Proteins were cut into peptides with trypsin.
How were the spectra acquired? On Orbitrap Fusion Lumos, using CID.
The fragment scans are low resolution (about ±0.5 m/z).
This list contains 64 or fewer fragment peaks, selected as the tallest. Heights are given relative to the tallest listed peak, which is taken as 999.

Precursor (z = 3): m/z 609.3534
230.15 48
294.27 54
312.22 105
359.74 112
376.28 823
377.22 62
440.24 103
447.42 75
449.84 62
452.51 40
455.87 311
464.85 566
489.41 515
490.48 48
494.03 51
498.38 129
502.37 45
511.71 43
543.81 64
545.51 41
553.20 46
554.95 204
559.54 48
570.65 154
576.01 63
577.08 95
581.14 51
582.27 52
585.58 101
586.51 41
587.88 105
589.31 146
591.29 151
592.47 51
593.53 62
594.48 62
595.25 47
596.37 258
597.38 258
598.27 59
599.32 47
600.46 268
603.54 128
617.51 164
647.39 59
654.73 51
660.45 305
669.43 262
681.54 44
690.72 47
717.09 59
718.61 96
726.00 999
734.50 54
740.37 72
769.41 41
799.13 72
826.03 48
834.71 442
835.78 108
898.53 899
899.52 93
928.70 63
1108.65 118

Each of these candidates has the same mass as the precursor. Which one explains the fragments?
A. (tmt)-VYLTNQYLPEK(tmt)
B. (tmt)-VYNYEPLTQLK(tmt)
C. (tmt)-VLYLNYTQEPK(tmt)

B
Matches (b and y ions) = 2 for A, 10 for B and 4 for C.

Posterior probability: 99%
Fragment annotation:
376.28	y1
489.41	y2
617.51	y3
718.61	y4
359.74	y4++
928.70	y6
464.85	y6++
769.41	b4
898.53	b5
449.84	b5++
498.38	b6++
1108.65	b7
554.95	b7++
669.43	b9++
726.00	b10++
600.46	y3-NH3
455.87	y6-H2O++
589.31	b3-NH3
596.37	b8-H2O++
660.45	b9-H2O++
717.09	b10-H2O++
603.54	parent-H2O+++
377.22	y1 isotope
490.48	y2 isotope
899.52	b5 isotope